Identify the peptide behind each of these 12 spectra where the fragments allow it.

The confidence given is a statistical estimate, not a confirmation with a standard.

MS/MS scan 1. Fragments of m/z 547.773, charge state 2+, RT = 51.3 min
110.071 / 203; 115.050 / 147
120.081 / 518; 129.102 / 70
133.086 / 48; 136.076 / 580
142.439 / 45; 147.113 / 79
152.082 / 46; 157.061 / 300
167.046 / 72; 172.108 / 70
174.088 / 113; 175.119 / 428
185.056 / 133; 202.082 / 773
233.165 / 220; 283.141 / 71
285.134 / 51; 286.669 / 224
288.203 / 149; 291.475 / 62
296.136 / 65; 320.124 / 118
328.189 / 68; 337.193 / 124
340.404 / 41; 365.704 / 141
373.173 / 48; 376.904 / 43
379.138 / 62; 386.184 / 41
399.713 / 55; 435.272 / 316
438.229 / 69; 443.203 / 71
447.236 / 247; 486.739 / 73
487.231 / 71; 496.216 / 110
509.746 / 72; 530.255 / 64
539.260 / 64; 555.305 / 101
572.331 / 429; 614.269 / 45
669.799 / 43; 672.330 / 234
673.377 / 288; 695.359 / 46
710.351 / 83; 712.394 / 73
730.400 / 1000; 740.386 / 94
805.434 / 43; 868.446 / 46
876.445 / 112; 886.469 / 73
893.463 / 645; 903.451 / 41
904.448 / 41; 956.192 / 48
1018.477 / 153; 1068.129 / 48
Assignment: SNYGTHFIR (confidence 99%)
Explained intensity: 70%; Cleavages seen: 7 of 8; Neutral mass: 1093.531 Da
Peak identities: y6 (730.40); b2 (202.08); y7 (893.46); Imm-Y (136.08); Imm-F (120.08); y4 (572.33); y1 (175.12); y3 (435.27); y5 (673.38); y7(2+) (447.24); y4(2+) (286.67); Imm-H (110.07); y2 (288.20); y6(2+) (365.70); b2-NH3 (185.06); y5(2+) (337.19); a2 (174.09); y7-NH3 (876.45); y4-NH3 (555.31); y6-H2O (712.39); int GTHF (443.20); y7-H2O(2+) (438.23); y5-H2O(2+) (328.19); int GTH (296.14); prec-NH3(2+) (539.26); int HF (285.13); int THF (386.18)

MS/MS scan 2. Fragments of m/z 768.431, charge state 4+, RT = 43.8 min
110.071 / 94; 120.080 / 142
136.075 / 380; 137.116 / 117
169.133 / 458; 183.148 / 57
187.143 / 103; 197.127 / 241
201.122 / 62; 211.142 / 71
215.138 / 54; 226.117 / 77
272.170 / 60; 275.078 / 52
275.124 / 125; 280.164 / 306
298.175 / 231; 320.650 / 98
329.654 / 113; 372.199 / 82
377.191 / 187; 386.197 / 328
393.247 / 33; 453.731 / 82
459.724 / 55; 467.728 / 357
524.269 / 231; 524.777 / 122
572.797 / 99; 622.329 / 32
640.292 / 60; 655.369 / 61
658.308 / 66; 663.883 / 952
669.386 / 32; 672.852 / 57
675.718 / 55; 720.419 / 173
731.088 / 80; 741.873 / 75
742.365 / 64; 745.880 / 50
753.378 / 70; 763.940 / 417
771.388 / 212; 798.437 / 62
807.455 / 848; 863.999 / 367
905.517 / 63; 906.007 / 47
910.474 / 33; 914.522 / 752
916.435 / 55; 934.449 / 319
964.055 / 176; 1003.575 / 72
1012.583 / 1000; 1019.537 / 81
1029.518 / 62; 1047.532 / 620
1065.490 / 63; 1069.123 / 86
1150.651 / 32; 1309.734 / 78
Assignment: HHGPQTLYLPVTLSSIPVFQRGGTIVPR (confidence 90%)
Explained intensity: 92%; Cleavages seen: 13 of 27; Neutral mass: 3069.695 Da
Peak identities: y19(2+) (1012.58); y12(2+) (663.88); y15(2+) (807.46); y17(2+) (914.52); b9 (1047.53); int PV-CO (169.13); y14(2+) (763.94); Imm-Y (136.08); y16(2+) (864.00); b8(2+) (467.73); b7(2+) (386.20); b8 (934.45); int PVT-H2O (280.16); int PV (197.13); b9(2+) (524.27); int PVT (298.18); b7 (771.39); b7-H2O(2+) (377.19); y18(2+) (964.06); y13(2+) (720.42); Imm-F (120.08); b2 (275.12); b6(2+) (329.65); int TL-CO (187.14); b10(2+) (572.80); b6-H2O(2+) (320.65); Imm-H (110.07); y20(2+) (1069.12); int RGGT (372.20); a9 (1019.54); y12-NH3 (1309.73); int PQ (226.12); y19-H2O(2+) (1003.58); int LP (211.14); b7-H2O (753.38); b6 (658.31); y17-H2O(2+) (905.52); b9-H2O (1029.52); int VT (201.12); y12-NH3(2+) (655.37); y2 (272.17); b6-H2O (640.29); b12(2+) (672.85); int LP-CO (183.15); b8-H2O (916.44); int TL (215.14); y17-NH3(2+) (906.01); b11(2+) (622.33); y21(2+) (1150.65)

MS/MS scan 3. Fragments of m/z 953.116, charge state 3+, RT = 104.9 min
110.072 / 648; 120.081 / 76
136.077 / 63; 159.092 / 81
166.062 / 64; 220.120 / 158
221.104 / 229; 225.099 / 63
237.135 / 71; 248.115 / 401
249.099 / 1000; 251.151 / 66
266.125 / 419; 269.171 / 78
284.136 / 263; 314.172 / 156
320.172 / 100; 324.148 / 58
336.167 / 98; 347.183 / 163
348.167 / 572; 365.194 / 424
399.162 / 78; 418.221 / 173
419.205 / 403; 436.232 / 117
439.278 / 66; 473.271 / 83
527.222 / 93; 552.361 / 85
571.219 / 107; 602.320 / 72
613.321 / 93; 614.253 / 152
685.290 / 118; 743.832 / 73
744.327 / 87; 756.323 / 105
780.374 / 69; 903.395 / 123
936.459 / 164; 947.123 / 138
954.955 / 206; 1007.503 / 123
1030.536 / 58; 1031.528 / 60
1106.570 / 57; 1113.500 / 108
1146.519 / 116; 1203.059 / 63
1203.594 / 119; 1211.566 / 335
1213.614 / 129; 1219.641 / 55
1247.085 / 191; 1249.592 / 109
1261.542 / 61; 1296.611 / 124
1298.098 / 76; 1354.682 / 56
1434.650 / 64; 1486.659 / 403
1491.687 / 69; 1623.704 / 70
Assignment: QHVAPVTSVEWHPQDSGVFAASGADHQ (confidence 99%)
Explained intensity: 73%; Cleavages seen: 15 of 26; Neutral mass: 2856.326 Da
Peak identities: b2-NH3 (249.10); Imm-H (110.07); b3-NH3 (348.17); b3 (365.19); b2 (266.13); b4-NH3 (419.21); y15 (1486.66); b2-H2O (248.12); y23(2+) (1211.57); y2 (284.14); y24(2+) (1247.09); b4-H2O (418.22); b3-H2O (347.18); y6 (614.25); prec-H2O(3+) (947.12); y25(2+) (1296.61); y9 (903.40); y7 (685.29); b4 (436.23); y12 (1146.52); y21(2+) (1113.50); y8 (756.32); y5 (527.22); int PVTSVE (613.32); y15(2+) iso1 (744.33); Imm-W (159.09); y3 (399.16); Imm-F (120.08); y15(2+) (743.83); int HV (237.14); y16 (1623.70); y23-NH3(2+) (1203.06); y13 (1261.54); b10-NH3 (1031.53); b10-H2O (1030.54); int WH (324.15)

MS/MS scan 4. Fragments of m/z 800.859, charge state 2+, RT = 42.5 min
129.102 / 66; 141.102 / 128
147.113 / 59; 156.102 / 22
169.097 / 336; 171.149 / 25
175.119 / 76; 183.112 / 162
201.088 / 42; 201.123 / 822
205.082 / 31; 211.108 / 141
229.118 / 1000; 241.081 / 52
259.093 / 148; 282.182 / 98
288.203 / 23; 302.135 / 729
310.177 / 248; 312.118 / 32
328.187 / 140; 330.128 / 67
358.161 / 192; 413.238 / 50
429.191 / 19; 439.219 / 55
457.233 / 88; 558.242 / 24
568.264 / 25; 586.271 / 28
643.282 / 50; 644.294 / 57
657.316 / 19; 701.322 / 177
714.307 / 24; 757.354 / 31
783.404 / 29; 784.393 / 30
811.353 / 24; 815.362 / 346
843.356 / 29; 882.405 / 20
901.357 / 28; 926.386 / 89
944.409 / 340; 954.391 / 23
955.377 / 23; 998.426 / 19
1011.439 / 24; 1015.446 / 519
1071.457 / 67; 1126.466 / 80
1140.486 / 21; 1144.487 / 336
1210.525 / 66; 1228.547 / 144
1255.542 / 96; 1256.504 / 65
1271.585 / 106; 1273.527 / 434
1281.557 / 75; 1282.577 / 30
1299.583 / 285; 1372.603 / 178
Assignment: EVVEEAENGRDAPAN[Deamidated] (confidence 99%)
Explained intensity: 85%; Cleavages seen: 11 of 14; Neutral mass: 1599.703 Da
Peak identities: b2 (229.12); a2 (201.12); y3 (302.14); y10 (1015.45); y12 (1273.53); y8 (815.36); y9 (944.41); y11 (1144.49); int AP (169.10); b12 (1299.58); b3-H2O (310.18); int VEE (358.16); y13 (1372.60); y7 (701.32); int EE (259.09); b11 (1228.55); b2-H2O (211.11); b3 (328.19); int AP-CO (141.10); a12 (1271.59); b4 (457.23); y11-H2O (1126.47); int EEA (330.13); b11-H2O (1210.53); y12-NH3 (1256.50); y6 (644.29); b4-H2O (439.22); int EE-H2O (241.08); int EA (201.09); int EEA-H2O (312.12); y2 (205.08); b5 (586.27); b5-H2O (568.26); y10-NH3 (998.43); b6 (657.32)

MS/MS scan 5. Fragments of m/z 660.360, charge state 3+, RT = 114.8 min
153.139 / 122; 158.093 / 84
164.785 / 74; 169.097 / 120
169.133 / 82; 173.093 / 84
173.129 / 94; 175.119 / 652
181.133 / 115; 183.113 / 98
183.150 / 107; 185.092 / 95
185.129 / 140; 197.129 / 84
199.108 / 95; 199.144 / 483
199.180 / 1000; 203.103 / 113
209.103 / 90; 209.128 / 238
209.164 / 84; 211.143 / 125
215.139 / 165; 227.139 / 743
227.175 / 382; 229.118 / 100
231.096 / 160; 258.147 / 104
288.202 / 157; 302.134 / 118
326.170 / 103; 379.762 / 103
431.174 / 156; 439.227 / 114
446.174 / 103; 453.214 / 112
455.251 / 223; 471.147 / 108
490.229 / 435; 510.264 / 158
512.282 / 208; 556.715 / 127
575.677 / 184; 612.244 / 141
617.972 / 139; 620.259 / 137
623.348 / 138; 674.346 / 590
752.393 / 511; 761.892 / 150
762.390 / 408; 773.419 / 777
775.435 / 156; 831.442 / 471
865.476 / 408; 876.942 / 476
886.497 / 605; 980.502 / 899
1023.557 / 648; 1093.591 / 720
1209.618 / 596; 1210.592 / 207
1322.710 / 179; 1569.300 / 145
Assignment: DLLNVKMALDIEIATYR with an M+1 precursor (confidence 85%); alternatively DLLN[Deamidated]VKMALDIEIATYR (confidence 5%)
A deamidated peptide is hard to tell from a heavier isotope of the unmodified one.
Explained intensity: 23%; Cleavages seen: 9 of 16; Neutral mass: 1978.058 Da (M+1 peak)
Peak identities, taking the likeliest candidate: y8 (980.50); y9 (1093.59); y1 (175.12); y6 (752.39); y7 (865.48); y4 (510.26); y5 (623.35); y3 (439.23); b2 (229.12); y1-NH3 (158.09)

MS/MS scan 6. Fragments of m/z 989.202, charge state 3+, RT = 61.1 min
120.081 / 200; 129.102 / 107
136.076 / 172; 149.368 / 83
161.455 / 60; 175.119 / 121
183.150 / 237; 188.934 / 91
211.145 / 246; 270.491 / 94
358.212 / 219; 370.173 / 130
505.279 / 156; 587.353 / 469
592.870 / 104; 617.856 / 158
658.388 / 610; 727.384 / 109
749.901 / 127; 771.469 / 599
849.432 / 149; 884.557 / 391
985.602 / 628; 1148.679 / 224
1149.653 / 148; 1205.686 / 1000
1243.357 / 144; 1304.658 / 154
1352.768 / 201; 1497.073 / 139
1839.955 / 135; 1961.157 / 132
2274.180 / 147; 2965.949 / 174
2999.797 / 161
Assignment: PLFFKPGSQFLYSTFGYTLLAAIVER (confidence 90%)
Explained intensity: 70%; Cleavages seen: 12 of 25; Neutral mass: 2964.584 Da
Peak identities: y11 (1205.69); y9 (985.60); y6 (658.39); y7 (771.47); y5 (587.35); y8 (884.56); b2 (211.15); a2 (183.15); y10 (1148.68); b3 (358.21); y12 (1352.77); Imm-F (120.08); Imm-Y (136.08); b4 (505.28); int PGSQ (370.17); y1 (175.12)

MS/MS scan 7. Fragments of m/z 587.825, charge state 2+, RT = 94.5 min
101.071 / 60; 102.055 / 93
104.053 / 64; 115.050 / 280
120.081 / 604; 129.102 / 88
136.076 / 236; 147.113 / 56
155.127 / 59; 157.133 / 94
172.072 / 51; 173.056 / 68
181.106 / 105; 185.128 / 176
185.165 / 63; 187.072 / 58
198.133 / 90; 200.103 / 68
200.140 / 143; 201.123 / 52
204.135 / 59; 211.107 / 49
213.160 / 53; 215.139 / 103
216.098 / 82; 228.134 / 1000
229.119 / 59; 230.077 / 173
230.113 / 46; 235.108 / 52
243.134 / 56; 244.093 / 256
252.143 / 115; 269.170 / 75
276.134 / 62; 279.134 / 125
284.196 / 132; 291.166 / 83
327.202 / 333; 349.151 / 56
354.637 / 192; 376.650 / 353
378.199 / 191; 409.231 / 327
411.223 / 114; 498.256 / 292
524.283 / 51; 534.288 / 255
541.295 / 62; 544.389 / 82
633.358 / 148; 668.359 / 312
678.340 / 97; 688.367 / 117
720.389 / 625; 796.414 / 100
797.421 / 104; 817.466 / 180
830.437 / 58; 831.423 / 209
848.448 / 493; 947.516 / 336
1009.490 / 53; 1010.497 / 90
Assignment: [Carbamyl]-AIVQSVGVSSGK (confidence 99%)
Explained intensity: 45%; Cleavages seen: 10 of 11; Neutral mass: 1173.635 Da
Peak identities: b2 (228.13); y8 (720.39); y9 (848.45); y10 (947.52); b3 (327.20); b1 (115.05); y6 (534.29); y9-NH3 (831.42); y4 (378.20); y7 (633.36); a2 (200.14); y1-H2O (129.10); y3 (291.17); int QS (216.10); int IV-CO (185.17); Imm-Q (101.07); y2 (204.14); y9-H2O (830.44); y1 (147.11); int IV (213.16); b5-H2O (524.28)

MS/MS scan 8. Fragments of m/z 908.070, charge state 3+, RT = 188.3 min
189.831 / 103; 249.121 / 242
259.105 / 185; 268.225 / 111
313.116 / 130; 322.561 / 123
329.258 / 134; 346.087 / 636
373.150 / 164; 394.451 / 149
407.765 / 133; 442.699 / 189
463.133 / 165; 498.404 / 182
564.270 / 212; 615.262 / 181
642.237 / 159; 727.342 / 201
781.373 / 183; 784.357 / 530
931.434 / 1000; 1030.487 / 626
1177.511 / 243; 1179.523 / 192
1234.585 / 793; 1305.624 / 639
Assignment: FFIN[Deamidated]TERDDDYAGFVFGYQSSSR (confidence 80%); alternatively FFINTER[Deamidated]DDDYAGFVFGYQSSSR (confidence 5%); alternatively FFINTERDDDYAGFVFGYQSSSR with an M+1 precursor (confidence 5%)
Neutral mass: 2721.188 Da
Peak identities, taking the likeliest candidate: y8 (931.43); y11 (1234.59); y12 (1305.62); int DDD (346.09); y9 (1030.49); y7 (784.36); y5 (564.27); y6 (727.34)

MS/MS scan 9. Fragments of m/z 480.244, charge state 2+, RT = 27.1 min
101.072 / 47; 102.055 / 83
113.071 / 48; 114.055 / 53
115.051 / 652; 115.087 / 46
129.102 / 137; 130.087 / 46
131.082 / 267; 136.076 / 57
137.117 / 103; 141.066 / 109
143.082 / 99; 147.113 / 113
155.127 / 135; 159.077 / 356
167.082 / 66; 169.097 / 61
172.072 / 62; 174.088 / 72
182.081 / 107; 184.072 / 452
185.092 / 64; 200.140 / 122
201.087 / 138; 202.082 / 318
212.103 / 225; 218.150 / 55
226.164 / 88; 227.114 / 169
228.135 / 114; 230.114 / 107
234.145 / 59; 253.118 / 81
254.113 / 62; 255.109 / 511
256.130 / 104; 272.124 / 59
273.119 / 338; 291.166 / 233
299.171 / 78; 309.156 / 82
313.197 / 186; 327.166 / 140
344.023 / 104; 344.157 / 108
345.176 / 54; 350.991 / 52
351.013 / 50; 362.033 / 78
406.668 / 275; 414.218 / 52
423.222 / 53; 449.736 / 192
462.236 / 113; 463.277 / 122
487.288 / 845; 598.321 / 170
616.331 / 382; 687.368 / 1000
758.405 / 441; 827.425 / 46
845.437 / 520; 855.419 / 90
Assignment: [Carbamyl]-ASAAEPVGSK (confidence 99%)
Explained intensity: 72%; Cleavages seen: 8 of 9; Neutral mass: 958.473 Da
Peak identities: y7 (687.37); y5 (487.29); b1 (115.05); y9 (845.44); b3-H2O (255.11); b2-H2O (184.07); y8 (758.41); y6 (616.33); int SA (159.08); b3 (273.12); b2 (202.08); int SA-CO (131.08); y3 (291.17); int SAA-H2O (212.10); y6-H2O (598.32); int AE (201.09); y1-H2O (129.10); y1 (147.11); int SA-H2O (141.07); b4 (344.16); int SAA (230.11); int AA (143.08); Imm-E (102.06); a2 (174.09); int AAE-H2O (254.11); y2 (234.15); int AAE (272.12); y9(2+) (423.22); y9-H2O(2+) (414.22); y1-NH3 (130.09); int AA-CO (115.09); y9-H2O (827.43)

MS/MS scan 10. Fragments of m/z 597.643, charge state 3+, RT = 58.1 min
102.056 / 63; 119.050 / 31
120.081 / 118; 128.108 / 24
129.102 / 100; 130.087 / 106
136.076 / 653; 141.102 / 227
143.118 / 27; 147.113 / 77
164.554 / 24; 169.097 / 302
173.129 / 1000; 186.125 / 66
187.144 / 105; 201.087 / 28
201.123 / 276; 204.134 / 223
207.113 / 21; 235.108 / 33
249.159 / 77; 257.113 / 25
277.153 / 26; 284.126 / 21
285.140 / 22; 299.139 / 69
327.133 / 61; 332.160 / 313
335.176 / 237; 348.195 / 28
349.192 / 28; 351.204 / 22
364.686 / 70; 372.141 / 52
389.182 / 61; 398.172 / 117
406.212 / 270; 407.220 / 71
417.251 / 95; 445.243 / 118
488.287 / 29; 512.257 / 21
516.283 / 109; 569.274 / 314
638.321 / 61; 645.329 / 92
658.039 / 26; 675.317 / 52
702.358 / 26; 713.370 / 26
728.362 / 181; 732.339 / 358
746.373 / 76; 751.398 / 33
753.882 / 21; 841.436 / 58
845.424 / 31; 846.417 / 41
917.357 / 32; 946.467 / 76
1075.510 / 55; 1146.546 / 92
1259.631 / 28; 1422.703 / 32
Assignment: SIPAYLAETLYYAMKG (confidence 99%)
Explained intensity: 75%; Cleavages seen: 11 of 15; Neutral mass: 1789.907 Da
Peak identities: a2 (173.13); Imm-Y (136.08); y6 (732.34); y5 (569.27); int PAY (332.16); int PA (169.10); b2 (201.12); y4 (406.21); y3 (335.18); int PA-CO (141.10); y2 (204.13); int IPAY (445.24); int YYA (398.17); int PAYLA (516.28); y10 (1146.55); int YL-CO (249.16); y8 (946.47); int YY-CO (299.14); y2-H2O (186.13); Imm-E (102.06); int YY (327.13); y4-NH3 (389.18); y9 (1075.51); int AY (235.11); y12 (1422.70); y11 (1259.63); int AE (201.09); int YL (277.15); y5(2+) (285.14); b4-H2O (351.20); int AY-CO (207.11)

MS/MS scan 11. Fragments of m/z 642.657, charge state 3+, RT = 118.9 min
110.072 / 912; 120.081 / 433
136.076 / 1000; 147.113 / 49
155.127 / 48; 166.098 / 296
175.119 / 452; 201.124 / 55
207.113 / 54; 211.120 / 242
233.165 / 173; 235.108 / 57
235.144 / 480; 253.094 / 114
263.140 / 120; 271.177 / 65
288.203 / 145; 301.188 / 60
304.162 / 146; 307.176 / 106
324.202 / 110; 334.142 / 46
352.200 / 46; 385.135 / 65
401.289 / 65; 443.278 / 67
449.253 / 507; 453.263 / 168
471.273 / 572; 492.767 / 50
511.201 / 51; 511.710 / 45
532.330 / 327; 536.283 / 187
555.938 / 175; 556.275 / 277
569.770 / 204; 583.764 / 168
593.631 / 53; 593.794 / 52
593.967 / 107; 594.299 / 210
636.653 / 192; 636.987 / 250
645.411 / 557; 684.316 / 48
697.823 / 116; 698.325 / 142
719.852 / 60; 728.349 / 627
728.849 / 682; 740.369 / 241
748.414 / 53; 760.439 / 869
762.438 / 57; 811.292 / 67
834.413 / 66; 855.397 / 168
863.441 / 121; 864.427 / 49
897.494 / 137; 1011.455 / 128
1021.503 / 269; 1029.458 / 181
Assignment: [Acetyl]-SLRPDEDSSHDLMLLR (confidence 90%)
Explained intensity: 46%; Cleavages seen: 10 of 15; Neutral mass: 1924.949 Da
Peak identities: Imm-H (110.07); y6 (760.44); y5 (645.41); y7(2+) (449.25); y1 (175.12); y4 (532.33); prec-NH3(3+) (636.99); b6 (740.37); b5-NH3 (594.30); prec-H2O(3+) (636.65); y9(2+) (536.28); b9 (1029.46); b7 (855.40); b10(2+) (583.76); y2 (288.20); b12(2+) iso1 (698.33); y7 (897.49); b9-H2O (1011.46); b12(2+) (697.82); int HD (253.09); y2-NH3 (271.18); y3 (401.29); y10(2+) (593.79); y8(2+) (492.77)

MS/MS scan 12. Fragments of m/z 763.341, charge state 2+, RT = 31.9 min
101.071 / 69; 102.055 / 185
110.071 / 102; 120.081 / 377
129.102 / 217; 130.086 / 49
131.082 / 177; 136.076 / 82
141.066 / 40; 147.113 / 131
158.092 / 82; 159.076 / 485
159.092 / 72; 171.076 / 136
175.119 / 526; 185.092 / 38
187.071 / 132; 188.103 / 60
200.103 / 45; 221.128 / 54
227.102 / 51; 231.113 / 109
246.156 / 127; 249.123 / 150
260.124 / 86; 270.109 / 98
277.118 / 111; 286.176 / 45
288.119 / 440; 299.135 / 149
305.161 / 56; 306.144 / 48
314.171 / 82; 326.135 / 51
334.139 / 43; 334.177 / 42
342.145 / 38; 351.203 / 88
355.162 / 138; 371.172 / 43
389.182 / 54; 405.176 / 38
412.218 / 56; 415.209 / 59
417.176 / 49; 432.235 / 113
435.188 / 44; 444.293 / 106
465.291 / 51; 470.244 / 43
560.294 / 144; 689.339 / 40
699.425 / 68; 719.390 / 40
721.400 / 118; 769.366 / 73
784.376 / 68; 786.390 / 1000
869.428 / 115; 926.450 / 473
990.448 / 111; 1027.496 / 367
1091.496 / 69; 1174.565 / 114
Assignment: TGEFTGM[Oxidation]PEQWAR (confidence 99%)
Explained intensity: 75%; Cleavages seen: 10 of 12; Neutral mass: 1524.667 Da
Peak identities: y6 (786.39); y1 (175.12); b2 (159.08); y8-CH4SO (926.45); b3 (288.12); Imm-F (120.08); y9-CH4SO (1027.50); Imm-E (102.06); a2 (131.08); int FT (249.12); y4 (560.29); int PEQ (355.16); int GE (187.07); y2 (246.16); y7-CH4SO (869.43); y10-CH4SO (1174.57); y3 (432.24); y8 (990.45); int EF (277.12); int FT-H2O (231.11); b3-H2O (270.11); a3 (260.12); y1-NH3 (158.09); y6-NH3 (769.37); Imm-W (159.09); y9 (1091.50); Imm-Q (101.07); y3-NH3 (415.21); int FT-CO (221.13); int PE (227.10); b4-H2O (417.18); int FTG (306.14); b4 (435.19); int GEF (334.14); y5 (689.34); b2-H2O (141.07)

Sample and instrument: The specimen is from Homo sapiens. The fragmentation method was HCD.